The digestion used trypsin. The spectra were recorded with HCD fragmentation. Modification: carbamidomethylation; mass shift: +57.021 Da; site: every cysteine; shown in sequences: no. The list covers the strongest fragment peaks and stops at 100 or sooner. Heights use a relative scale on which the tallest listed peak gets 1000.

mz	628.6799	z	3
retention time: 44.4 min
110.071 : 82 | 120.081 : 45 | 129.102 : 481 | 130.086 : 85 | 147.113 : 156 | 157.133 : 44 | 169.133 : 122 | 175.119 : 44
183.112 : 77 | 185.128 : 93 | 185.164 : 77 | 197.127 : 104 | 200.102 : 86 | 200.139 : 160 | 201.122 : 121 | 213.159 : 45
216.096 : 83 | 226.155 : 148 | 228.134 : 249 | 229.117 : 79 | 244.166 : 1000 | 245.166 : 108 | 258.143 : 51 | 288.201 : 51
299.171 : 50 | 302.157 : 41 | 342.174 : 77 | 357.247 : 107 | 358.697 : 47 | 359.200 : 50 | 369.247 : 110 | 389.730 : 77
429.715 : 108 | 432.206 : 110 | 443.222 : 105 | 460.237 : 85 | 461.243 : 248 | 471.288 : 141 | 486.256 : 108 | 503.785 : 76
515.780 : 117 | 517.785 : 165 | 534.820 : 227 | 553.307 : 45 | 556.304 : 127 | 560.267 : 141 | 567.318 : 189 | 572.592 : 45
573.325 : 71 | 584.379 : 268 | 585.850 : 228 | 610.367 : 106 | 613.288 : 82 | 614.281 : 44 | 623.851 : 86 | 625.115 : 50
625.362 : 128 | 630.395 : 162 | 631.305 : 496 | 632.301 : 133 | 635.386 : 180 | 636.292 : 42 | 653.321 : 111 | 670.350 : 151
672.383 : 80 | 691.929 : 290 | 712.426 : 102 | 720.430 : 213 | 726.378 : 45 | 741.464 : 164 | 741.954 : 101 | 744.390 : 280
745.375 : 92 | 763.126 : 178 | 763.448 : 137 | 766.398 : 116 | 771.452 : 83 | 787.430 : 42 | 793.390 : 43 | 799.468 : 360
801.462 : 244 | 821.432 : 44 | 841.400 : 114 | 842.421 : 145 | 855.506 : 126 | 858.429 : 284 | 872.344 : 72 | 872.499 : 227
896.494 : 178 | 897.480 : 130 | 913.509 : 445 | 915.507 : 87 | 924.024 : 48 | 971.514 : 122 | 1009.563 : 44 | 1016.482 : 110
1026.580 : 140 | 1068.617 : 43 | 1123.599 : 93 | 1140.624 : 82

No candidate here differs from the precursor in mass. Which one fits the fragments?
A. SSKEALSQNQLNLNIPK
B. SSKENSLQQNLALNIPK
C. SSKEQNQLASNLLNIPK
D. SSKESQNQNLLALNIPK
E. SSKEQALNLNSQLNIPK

Candidate E: SSKEQALNLNSQLNIPK. Matched b and y ions stand at 6 for A, 6 for B, 7 for C, 6 for D and 18 for E.

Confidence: 0.99
Labelled peaks: y1 +K = 147.11 | y2 +P = 244.17 | y3 +I = 357.25 | y4 +N = 471.29 | y5 +L = 584.38 | y6 +Q = 712.43 | y7 +S = 799.47 | y8 +N = 913.51 | y9 +L = 1026.58 | y10 +N = 1140.62 | b4 = 432.21 | b5 +Q = 560.27 | b6 +A = 631.31 | b7 +L = 744.39 | b8 +N = 858.43 | b8²⁺ = 429.72 | b9 +L = 971.51 | b9²⁺ = 486.26 | y1-H2O = 129.10 | y1-NH3 = 130.09 | y2-H2O = 226.16 | y8-NH3 = 896.49 | y9-NH3 = 1009.56 | y10-NH3 = 1123.60 | b6-H2O = 613.29 | b6-NH3 = 614.28 | b7-H2O = 726.38 | b8-NH3 = 841.40 | internal ALN = 299.17 | internal NLN = 342.17 | internal LNSQ = 443.22